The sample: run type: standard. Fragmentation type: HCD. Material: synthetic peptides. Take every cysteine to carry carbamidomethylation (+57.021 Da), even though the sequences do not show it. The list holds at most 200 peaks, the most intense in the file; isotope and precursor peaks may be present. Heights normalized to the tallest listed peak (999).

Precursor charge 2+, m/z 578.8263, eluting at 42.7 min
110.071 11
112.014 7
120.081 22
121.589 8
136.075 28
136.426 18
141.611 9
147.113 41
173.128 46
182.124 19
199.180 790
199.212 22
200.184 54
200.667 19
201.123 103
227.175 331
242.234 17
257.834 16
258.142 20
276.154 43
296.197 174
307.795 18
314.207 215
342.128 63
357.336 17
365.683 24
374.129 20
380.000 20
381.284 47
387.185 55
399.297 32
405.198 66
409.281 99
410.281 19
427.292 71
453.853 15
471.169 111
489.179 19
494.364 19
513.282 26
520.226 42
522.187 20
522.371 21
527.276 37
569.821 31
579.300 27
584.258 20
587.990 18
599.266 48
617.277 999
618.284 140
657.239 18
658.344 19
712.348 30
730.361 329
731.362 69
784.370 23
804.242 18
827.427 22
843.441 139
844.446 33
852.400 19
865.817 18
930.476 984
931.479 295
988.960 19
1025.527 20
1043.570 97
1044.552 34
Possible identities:
1) LLSLLPDEEK: 99%
Molecular formula: C52H89N11O18
Theoretical neutral mass: 1155.6387 Da
Precursor error: -0.6 ppm
Explained intensity: 89%
Bonds covered: 9 of 9
Measured neutral mass: 1155.638 Da
Ion assignments:
y1: 147.113
int(LS-CO): 173.128
a2: 199.180
a2 iso1: 200.184
int(LS): 201.123
b2: 227.175
y2-H2O: 258.142
y2: 276.154
b3-H2O: 296.197
b3: 314.207
int(PDE): 342.128
y6²⁺: 365.683
y3-H2O: 387.185
a4: 399.297
y3: 405.198
b4-H2O: 409.281
b4-H2O iso1: 410.281
b4: 427.292
int(PDEE): 471.169
y9-H2O²⁺: 513.282
y4: 520.226
prec-H2O²⁺: 569.821
y5-H2O: 599.266
y5: 617.277
y5 iso1: 618.284
y6-H2O: 712.348
y6: 730.361
y6 iso1: 731.362
y7: 843.441
y7 iso1: 844.446
y8: 930.476
y8 iso1: 931.479
y9: 1043.570